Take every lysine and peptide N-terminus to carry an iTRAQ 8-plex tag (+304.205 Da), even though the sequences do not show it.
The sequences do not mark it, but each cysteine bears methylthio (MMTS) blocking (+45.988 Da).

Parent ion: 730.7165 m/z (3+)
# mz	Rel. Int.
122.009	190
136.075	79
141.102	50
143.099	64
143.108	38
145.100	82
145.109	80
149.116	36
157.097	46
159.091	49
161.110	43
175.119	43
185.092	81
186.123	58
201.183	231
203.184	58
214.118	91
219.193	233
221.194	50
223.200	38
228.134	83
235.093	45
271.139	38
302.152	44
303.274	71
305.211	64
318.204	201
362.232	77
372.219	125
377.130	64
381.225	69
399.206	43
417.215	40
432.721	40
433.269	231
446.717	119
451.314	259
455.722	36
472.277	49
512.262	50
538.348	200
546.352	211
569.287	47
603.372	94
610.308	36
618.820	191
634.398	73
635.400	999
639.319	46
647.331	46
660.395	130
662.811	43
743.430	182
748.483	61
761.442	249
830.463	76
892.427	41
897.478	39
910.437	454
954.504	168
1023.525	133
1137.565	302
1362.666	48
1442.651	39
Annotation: 157.097 = int VG; 185.092 = int PS; 186.123 = int NV-CO; 214.118 = int NV; 228.134 = int LN; 271.139 = int NVG; 305.211 = tag ion; 318.204 = y3²⁺; 362.232 = b1; 377.130 = int CLN; 433.269 = b2; 451.314 = y1; 538.348 = y2; 546.352 = b3; 603.372 = b4; 610.308 = y15³⁺; 635.400 = y3; 660.395 = b5; 743.430 = b6-H2O; 748.483 = y4; 761.442 = b6; 892.427 = b7-H2O; 897.478 = y5; 910.437 = b7; 954.504 = y6; 1023.525 = b8; 1137.565 = b9; 1442.651 = b12
Top candidate: GALGGTCLNVGCIPSK
Chance of being right: 99%
Not ruled out: n/a
Modifications: only the fixed ones
Molecular formula: C78[13C]14H160N24[15N]2O26S4
Monoisotopic mass: 2189.1290 Da
Precursor error: -0.6 ppm
Explained intensity: 63%
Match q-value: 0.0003

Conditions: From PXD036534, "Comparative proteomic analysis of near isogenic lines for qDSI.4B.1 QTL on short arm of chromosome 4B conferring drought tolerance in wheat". Sample origin: Triticum aestivum. Recorded for this sample: strain: near-isogenic line pair qDSI.4B.1-8; material: flag leaf; time: 7 days after anthesis; fraction: 8. The protein sample was treated with trypsin for digestion. Instrument: Q Exactive HF.